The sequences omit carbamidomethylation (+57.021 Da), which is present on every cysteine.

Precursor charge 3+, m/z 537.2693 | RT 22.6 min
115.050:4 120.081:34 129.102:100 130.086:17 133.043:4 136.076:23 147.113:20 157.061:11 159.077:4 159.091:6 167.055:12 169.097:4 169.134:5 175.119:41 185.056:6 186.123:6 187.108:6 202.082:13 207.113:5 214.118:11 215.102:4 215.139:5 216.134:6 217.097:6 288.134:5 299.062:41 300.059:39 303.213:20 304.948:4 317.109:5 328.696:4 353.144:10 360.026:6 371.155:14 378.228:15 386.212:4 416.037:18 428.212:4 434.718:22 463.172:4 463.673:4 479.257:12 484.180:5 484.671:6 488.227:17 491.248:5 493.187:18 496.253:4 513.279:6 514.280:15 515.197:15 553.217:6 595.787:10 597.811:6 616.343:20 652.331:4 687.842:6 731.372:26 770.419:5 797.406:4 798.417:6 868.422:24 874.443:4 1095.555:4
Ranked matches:
1. SNDVVNIHDSPEKR (very strong)
PTMs: none
Chemical formula: C66H108N22O25
Share of listed intensity explained: 24%
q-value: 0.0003
Protein: small monomeric GTPase (DPMN_159698, A0A9D4IQZ4)
Precursor neutral mass: 1608.786 Da
Residues the ladder does not order: S1-N2, N6-I7, S10-E12
Identified fragments: y1 (175.12), y6 (731.37), y7 (868.42), y7^2 (434.72), y2 (303.21), y5 (616.34), b2 (202.08), y10^2 (597.81), b2-NH3 (185.06), b3 (317.11), y9 (1095.56), internal-NDVV (428.21)

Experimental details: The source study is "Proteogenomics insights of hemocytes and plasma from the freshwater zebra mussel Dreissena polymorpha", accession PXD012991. Species of origin: Dreissena polymorpha. The digestion used trypsin. The instrument in this experiment was Q Exactive.